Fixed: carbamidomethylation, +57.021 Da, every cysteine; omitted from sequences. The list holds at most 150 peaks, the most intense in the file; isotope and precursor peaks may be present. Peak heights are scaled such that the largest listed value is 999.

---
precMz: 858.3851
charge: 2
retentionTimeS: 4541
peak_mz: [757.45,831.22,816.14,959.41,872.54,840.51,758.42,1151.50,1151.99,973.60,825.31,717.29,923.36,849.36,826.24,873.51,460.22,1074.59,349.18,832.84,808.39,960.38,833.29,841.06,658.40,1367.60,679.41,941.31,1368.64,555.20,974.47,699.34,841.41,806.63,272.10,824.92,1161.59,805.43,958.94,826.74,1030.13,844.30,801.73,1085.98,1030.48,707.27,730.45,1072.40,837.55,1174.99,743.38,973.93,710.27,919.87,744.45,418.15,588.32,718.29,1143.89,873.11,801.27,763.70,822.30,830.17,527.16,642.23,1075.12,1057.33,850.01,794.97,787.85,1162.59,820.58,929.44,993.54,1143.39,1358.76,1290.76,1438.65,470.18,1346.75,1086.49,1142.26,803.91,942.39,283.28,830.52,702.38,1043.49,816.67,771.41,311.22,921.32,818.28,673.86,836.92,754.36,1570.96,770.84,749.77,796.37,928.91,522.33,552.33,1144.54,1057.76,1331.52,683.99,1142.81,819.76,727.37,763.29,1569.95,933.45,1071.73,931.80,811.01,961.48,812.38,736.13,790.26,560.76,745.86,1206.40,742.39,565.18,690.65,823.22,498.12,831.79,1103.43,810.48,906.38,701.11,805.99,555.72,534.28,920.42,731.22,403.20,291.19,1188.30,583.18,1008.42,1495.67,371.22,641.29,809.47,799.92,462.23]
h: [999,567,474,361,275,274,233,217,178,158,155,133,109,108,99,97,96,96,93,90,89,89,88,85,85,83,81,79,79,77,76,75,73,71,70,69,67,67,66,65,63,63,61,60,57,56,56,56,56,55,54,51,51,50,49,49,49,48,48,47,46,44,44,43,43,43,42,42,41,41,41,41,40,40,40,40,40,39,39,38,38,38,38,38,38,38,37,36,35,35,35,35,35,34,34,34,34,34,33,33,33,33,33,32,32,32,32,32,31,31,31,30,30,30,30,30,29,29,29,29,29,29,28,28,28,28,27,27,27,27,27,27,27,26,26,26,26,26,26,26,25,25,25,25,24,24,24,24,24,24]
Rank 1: FYDESTTDPPTIAMK
Estimated probability: 90%
Competing matches: n/a
Modifications: none
Theoretical neutral mass: 1714.7760 Da
Mass error: -11.9 ppm
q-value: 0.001
Source protein: Protein ENHANCED DISEASE RESISTANCE 2 C-terminal domain-containing protein (AB1Y20_003502, A0AB34JD44)
Position in protein: 255-269
Order taken from the database: F1-Y2, D3-E4, P9-T11, M14-K15
What each peak is:
- 349.18: y3
- 462.23: y4
- 757.45: y7
- 872.54: y8
- 973.60: y9
- 1074.59: y10
- 1161.59: y11
- 311.22: b2
- 555.20: b4
- 642.23: b5
- 743.38: b6
- 844.30: b7
- 959.41: b8
- 1367.60: b12
- 1438.65: b13
- 283.28: a2
- 849.36: parent-H2O++
- 758.42: y7 isotope
- 960.38: b8 isotope
- 1162.59: y11 isotope
- 1368.64: b12 isotope

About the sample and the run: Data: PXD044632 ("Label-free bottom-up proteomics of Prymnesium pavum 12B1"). Sample organism: Prymnesium parvum. Sample conditions: strain: 12B1; material: lyophilized cell pellet; extract: tryptic peptides (urea/SDS lysate). The protease used was trypsin. Fragmentation by CID; spectra measured on Orbitrap Fusion. The fragment scans are low resolution (about ±0.5 m/z).